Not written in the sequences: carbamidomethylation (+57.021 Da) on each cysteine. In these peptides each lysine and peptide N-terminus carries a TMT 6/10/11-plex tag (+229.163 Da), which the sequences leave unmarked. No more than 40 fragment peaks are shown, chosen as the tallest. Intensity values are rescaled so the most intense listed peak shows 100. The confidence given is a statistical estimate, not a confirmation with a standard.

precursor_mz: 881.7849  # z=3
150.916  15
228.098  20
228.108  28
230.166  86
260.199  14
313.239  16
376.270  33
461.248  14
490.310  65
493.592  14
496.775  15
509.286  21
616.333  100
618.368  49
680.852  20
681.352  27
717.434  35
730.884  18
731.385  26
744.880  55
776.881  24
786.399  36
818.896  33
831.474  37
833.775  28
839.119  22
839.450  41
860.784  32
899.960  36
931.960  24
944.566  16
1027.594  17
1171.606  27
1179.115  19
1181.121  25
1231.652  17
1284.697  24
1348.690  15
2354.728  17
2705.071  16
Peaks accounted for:
y1 +K	376.270
y2 +N	490.310
y3 +Q	618.368
y4 +V	717.434
y5 +N	831.474
y6 +L	944.566
y9 +EQM(ox)	1348.690
b9^2	776.881
y7-64	1027.594
y9-64	1284.697
b7-64	1231.652
whole tag	230.166
Sequences that fit:
1) M(ox)SMKEVDEQM(ox)LNVQNK [70%]
2) MSM(ox)KEVDEQM(ox)LNVQNK [25%]
The peaks do not settle the modification site.
Neutral mass: 2642.333 Da

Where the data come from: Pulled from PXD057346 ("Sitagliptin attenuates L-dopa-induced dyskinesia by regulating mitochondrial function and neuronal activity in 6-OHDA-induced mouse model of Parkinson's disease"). Organism(s): Mus musculus. Sample details: run type: fraction series; material: striatum; mixed conditions: vehicle + L-dopa and sitagliptin + L-dopa; fraction: fraction 05. Proteolysis: trypsin. Spectra were recorded on Orbitrap Exploris 240 using HCD fragmentation.